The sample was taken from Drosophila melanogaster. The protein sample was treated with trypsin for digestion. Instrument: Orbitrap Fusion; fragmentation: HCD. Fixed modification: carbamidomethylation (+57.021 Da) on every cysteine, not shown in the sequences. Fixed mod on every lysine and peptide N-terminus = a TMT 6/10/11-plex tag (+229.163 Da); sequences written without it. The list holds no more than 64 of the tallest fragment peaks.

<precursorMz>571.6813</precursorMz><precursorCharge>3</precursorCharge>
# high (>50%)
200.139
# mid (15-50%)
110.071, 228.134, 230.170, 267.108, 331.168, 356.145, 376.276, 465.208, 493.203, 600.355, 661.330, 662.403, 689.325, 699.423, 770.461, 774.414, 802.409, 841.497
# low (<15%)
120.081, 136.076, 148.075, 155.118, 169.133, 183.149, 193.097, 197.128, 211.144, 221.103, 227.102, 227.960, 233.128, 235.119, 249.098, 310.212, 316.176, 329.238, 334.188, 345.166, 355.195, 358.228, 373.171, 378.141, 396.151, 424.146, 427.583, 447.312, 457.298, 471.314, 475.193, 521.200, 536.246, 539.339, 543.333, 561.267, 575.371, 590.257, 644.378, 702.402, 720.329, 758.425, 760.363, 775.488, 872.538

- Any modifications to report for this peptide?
  No, nothing to report.

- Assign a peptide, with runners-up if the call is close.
  VAAEVAAPLSQAK, probability 99%

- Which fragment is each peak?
  376.28 y1
447.31 y2
575.37 y3
662.40 y4
775.49 y5
872.54 y6
329.24 b1
471.31 b3
600.36 b4
699.42 b5
770.46 b6
841.50 b7
230.17 tag ion

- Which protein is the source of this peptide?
  Flotillin-1 (Flo1, O61491), residues 367 to 379.

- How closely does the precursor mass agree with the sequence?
  Calculation gives m/z 571.6819, hence an error of -1.0 ppm.

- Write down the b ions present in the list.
  b1, b3, b4, b5, b6 and b7.